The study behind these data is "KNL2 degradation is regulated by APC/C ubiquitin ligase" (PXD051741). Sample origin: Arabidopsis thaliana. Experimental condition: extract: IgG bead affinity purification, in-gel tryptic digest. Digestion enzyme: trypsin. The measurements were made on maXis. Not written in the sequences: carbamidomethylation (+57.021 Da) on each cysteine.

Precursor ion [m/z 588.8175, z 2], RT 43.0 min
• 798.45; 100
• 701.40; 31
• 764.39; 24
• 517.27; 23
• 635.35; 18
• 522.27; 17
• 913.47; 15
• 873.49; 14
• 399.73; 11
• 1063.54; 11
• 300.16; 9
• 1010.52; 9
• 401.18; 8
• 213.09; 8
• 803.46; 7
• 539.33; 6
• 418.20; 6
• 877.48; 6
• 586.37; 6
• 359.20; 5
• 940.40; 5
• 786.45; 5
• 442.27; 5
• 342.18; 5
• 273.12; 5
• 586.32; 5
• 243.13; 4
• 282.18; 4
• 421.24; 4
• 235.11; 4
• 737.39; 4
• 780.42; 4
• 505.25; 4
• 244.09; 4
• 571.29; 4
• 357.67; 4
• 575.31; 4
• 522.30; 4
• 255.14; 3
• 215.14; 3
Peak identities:
764.39 y6+
635.35 y5+
522.27 y4+
1063.54 y9+
300.16 b3+
877.48 y7+
359.20 y3+
342.18 y3-NH3+
505.25 y4-NH3+
What it could be:
- LGELEIYPSR, 99%
Modifications: none
Mass error: +1.5 ppm
Intensity explained: 24%
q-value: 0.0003
Measured neutral mass: 1175.620 Da